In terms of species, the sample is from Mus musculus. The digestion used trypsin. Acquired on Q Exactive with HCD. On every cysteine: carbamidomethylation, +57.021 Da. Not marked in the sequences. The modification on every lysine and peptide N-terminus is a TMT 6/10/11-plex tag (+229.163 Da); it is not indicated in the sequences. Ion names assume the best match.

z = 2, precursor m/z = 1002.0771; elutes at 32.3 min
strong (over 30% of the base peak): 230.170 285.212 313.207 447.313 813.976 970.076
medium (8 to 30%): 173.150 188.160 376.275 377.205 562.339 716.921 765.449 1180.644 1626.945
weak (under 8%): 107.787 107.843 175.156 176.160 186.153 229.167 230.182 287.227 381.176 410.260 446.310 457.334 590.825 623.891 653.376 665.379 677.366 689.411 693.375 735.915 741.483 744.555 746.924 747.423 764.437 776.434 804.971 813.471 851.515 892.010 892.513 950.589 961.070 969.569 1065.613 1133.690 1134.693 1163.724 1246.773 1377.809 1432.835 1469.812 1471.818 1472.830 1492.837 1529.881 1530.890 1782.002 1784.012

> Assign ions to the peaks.
* 376.275 = y1 +K
* 447.313 = y2 +A
* 562.339 = y3 +D
* 677.366 = y4 +D
* 776.434 = y5 +V
* 1133.690 = y6 +K
* 1246.773 = y7 +I
* 623.891 = y7(2+)
* 1432.835 = y9 +GE
* 716.921 = y9(2+)
* 1529.881 = y10 +P
* 765.449 = y10(2+)
* 1626.945 = y11 +P
* 813.976 = y11(2+)
* 377.205 = b1 +M(+15.99)
* 804.971 = y11-H2O(2+)
* 410.260 = b2-CH4SO
* 693.375 = b5-CH4SO
* 1163.724 = b7-CH4SO
* 1377.809 = b9-CH4SO
* 1492.837 = b10-CH4SO
* 970.076 = precursor-CH4SO(2+)
* 381.176 = internal PPGE
* 851.515 = internal PPGEIK
* 230.170 = cleaved tag
* 1530.890 = y10+i

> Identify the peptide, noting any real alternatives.
#1 M(+15.99)PPGEIKVDDAK (confidence 99%)

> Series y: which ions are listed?
y1, y2, y3, y4, y5, y6, y7, y9, y10 and y11.

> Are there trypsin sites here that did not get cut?
Total missed: 1 (after K7).

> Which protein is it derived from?
NADH dehydrogenase [ubiquinone] iron-sulfur protein 2, mitochondrial (Ndufs2, Q91WD5), residues 351 to 362.